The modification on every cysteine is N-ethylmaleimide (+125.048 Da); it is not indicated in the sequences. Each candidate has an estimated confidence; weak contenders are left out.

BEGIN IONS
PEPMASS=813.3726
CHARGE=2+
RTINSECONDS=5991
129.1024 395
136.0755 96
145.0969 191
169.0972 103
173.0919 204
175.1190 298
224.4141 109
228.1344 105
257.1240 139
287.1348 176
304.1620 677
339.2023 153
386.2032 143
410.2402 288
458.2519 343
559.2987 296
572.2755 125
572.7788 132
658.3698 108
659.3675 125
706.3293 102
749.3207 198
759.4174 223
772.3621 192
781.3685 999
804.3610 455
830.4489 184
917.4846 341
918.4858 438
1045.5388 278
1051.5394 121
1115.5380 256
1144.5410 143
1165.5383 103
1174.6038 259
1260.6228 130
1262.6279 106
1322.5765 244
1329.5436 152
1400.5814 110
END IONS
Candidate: KPASFM(ox)TSICDER (confidence 0.90)
Chemical formula: C68H108N18O24S2; Cleavages seen: 5 of 12; Precursor neutral mass: 1624.731 Da; Stretches of unproven order: S4-D11
Peak assignments:
mz,ion
175.1190,y1
287.1348,y2-NH3
304.1620,y2
749.3207,y12++
781.3685,p-CH4SO++
804.3610,p-H2O++
1322.5765,b11
1329.5436,y10
1400.5814,y11

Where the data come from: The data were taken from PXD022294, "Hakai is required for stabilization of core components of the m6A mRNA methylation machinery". Species of origin: Drosophila melanogaster. The sample: strain: S2R+; material: cells; genotype: control knockdown (lacZ dsRNA). Protease used: trypsin. Spectra were acquired by HCD fragmentation; the instrument was Q Exactive Plus.